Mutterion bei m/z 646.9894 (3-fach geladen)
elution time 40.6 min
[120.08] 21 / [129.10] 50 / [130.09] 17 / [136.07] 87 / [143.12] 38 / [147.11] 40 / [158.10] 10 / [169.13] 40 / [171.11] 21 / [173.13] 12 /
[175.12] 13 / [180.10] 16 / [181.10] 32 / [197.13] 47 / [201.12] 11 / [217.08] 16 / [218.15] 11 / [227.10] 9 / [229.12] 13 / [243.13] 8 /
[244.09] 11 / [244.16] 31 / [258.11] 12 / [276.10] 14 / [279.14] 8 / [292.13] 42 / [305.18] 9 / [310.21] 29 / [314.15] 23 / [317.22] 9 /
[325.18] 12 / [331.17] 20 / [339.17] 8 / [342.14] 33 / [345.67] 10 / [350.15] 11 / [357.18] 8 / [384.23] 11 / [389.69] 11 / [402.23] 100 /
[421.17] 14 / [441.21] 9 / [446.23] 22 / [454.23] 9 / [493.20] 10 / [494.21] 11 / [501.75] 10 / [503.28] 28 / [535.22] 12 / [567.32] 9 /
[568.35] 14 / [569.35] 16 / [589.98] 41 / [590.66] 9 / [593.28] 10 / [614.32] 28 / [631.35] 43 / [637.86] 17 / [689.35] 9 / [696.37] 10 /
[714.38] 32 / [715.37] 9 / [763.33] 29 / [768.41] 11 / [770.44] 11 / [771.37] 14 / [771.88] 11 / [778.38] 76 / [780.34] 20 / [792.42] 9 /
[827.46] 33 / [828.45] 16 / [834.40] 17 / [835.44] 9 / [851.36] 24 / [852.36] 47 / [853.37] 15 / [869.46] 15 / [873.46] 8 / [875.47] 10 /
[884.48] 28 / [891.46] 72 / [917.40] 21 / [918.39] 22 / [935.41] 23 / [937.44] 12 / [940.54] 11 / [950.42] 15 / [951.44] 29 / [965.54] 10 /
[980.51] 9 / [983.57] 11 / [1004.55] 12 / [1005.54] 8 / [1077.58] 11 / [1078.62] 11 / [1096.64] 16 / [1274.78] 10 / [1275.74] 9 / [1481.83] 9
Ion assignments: 147.11: y(1), 218.15: y(2), 305.18: y(3), 402.23: y(4), 503.28: y(5), 631.35: y(6), 778.38: y(7), 389.69: y(7)^2, 891.46: y(8), 446.23: y(8)^2, 1004.55: y(9), 292.13: b(2), 421.17: b(3), 535.22: b(4), 763.33: b(6), 935.41: b(8), 129.10: y(1)-H2O, 130.09: y(1)-NH3, 201.12: y(2)-NH3, 384.23: y(4)-H2O, 614.32: y(6)-NH3, 714.38: y(7)-CH4SO, 827.46: y(8)-CH4SO, 873.46: y(8)-H2O, 940.54: y(9)-CH4SO, 917.40: b(8)-H2O, 918.39: b(8)-NH3, 339.17: int ENL-H2O, 357.18: int ENL, 136.07: imm Y
Leading candidate: YQENLDATILM(ox)QTPSAK
Confidence in the match: confident, 99%
Chemical formula: C83H135N21O30S
Bonds covered: 13 of 16
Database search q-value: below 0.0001
Observed mass: 1937.946 Da

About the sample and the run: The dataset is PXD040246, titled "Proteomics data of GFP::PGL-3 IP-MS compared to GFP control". Organism(s): Caenorhabditis elegans. Sample conditions: material: embryos; treatment: heat stress (26 °C); extract: GFP-Trap immunoprecipitation. Protease used: trypsin. Spectra were acquired by HCD fragmentation; the instrument was Orbitrap Exploris 480.